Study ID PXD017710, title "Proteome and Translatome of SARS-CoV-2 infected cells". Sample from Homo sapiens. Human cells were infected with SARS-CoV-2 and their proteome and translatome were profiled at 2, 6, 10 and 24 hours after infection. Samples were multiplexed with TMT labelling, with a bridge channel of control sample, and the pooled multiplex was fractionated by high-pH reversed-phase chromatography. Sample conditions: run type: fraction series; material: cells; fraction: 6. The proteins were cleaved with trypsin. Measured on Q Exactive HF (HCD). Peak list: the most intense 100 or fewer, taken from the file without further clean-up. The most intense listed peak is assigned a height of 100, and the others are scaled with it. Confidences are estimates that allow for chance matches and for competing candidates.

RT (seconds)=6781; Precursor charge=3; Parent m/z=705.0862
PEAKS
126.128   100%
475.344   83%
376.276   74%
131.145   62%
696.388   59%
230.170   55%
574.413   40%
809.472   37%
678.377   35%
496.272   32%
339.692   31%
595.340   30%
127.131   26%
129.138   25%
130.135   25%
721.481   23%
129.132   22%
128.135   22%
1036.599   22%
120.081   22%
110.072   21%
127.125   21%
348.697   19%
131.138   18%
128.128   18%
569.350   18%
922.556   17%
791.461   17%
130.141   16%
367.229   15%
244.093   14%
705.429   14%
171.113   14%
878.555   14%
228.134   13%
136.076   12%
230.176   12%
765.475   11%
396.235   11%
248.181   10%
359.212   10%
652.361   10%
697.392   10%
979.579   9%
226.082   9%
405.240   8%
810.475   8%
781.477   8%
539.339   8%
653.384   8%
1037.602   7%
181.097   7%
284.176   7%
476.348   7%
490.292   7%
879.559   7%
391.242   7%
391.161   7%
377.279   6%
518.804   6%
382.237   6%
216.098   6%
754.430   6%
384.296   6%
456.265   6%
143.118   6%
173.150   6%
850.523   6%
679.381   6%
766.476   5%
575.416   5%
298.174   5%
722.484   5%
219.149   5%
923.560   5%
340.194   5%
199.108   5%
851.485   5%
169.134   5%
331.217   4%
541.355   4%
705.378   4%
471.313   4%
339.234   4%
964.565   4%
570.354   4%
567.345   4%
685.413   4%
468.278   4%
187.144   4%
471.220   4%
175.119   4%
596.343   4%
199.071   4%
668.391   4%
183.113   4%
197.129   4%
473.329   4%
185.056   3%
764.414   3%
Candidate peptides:
1. [+229.1629]-HEVTILGGLNEFVVK[+229.1629] (0.99)
Theoretical neutral mass: 2112.2349 Da
Mass error: +0.9 ppm
Explained intensity: 82%
Cleavages seen: 14 of 14
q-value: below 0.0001
From protein: Ubiquitin-conjugating enzyme E2 H (UBE2H, P62256)
Precursor neutral mass: 2112.237 Da
Order not shown by the fragments: none
Ions assigned: 110.07 -> immonium H | 120.08 -> immonium F | 126.13 -> tag reporter | 127.13 -> tag reporter | 127.13 -> tag reporter | 128.13 -> tag reporter | 128.14 -> tag reporter | 129.13 -> tag reporter | 129.14 -> tag reporter | 130.14 -> tag reporter | 130.14 -> tag reporter | 131.14 -> tag reporter | 131.15 -> tag reporter | 143.12 -> internal LG-CO | 171.11 -> internal LG | 216.10 -> internal NE-CO | 226.08 -> internal NE-H2O | 228.13 -> internal LN | 230.17 -> intact tag | 244.09 -> internal NE | 298.17 -> b3++ | 339.23 -> a1 | 339.69 -> b4-H2O++ | 340.19 -> b4-H2O++ 13C | 348.70 -> b4++ | 367.23 -> b1 | 376.28 -> y1 | 377.28 -> y1 13C | 391.16 -> internal NEF | 396.24 -> b5-H2O++ | 405.24 -> b5++ | 468.28 -> a2 | 475.34 -> y2 | 476.35 -> y2 13C | 490.29 -> b7++ | 496.27 -> b2 | 518.80 -> b8++ | 567.35 -> a3 | 574.41 -> y3 | 575.42 -> y3 13C | 595.34 -> b3 | 596.34 -> b3 13C | 668.39 -> a4 | 678.38 -> b4-H2O | 679.38 -> b4-H2O 13C | 696.39 -> b4 | 697.39 -> b4 13C | 721.48 -> y4 | 722.48 -> y4 13C | 781.48 -> a5 | 791.46 -> b5-H2O | 809.47 -> b5 | 810.48 -> b5 13C | 850.52 -> y5 | 922.56 -> b6 | 923.56 -> b6 13C | 964.57 -> y6 | 979.58 -> b7 | 1036.60 -> b8 | 1037.60 -> b8 13C